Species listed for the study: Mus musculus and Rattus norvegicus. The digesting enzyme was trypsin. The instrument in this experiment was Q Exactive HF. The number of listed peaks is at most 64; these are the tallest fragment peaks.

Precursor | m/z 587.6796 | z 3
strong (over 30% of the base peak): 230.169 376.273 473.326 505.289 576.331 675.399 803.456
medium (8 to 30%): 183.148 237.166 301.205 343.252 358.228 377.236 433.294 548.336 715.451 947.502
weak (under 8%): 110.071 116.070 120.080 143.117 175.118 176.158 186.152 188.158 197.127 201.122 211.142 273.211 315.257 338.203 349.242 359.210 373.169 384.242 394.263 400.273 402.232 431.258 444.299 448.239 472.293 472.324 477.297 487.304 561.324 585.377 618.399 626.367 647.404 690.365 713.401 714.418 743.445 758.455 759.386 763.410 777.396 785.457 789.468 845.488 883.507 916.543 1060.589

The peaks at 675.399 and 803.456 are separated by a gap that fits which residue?
The interval measures 128.057 and matches glutamine (Q), residue mass 128.059.

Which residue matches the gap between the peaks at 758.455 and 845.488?
The separation is 87.033, consistent with serine (S) at residue mass 87.032.

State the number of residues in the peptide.
12 residues in total.

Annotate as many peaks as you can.
| m/z | ion |
|---|---|
| 376.273 | y1 +K[+229.1629] |
| 473.326 | y2 +P |
| 237.166 | y2(2+) |
| 758.455 | y5 +GLD |
| 845.488 | y6 +S |
| 377.236 | b1 +[+229.1629]-F |
| 505.289 | b2 +Q |
| 576.331 | b3 +A |
| 675.399 | b4 +V |
| 803.456 | b5 +Q |
| 916.543 | b6 +I |
| 1060.589 | b8 +SG |
| 349.242 | a1 |
| 477.297 | a2 |
| 548.336 | a3 |
| 647.404 | a4 |
| 201.122 | IS internal |
| 373.169 | SGLD internal |
| 120.080 | Imm-F |
| 230.169 | tag ion |

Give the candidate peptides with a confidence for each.
1. [+229.1629]-FQAVQISGLDPK[+229.1629] | high, 99%

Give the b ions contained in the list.
b1, b2, b3, b4, b5, b6 and b8.

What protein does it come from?
Peptide deformylase, mitochondrial (Pdf, S4R2K0, Mus musculus), residues 173 to 184 (not unique: other genes encoding it, 1).

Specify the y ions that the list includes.
y1, y2, y5 and y6.